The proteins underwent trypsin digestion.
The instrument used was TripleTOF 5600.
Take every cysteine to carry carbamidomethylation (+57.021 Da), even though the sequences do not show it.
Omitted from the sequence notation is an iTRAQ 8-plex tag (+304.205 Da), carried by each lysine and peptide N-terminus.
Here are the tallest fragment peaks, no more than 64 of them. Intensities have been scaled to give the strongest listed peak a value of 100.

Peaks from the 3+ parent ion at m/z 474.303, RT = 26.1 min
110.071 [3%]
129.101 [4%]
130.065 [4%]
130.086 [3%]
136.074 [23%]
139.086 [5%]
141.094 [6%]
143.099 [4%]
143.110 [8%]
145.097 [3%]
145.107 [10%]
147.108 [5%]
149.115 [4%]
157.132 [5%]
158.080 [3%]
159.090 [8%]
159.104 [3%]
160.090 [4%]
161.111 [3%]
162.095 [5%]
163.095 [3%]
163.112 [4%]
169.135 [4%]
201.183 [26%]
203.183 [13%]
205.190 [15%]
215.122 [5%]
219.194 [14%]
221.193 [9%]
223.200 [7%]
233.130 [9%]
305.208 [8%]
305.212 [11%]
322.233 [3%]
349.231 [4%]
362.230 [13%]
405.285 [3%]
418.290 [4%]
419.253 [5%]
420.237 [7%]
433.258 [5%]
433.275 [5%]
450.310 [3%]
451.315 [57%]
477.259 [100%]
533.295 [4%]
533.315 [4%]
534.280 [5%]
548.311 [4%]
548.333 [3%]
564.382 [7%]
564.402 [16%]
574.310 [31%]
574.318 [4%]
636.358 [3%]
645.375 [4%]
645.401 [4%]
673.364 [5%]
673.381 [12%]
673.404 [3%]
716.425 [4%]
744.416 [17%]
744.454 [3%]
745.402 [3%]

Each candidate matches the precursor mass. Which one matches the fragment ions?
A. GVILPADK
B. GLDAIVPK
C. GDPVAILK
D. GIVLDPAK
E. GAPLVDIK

Answer: C (GDPVAILK).

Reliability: 99%
Annotated peaks: 477.259 is b2, 451.315 is y1, 574.310 is b3, 744.416 is b5, 564.402 is y2, 362.230 is b1, 673.381 is b4, 305.212 is tag ion, 716.425 is a5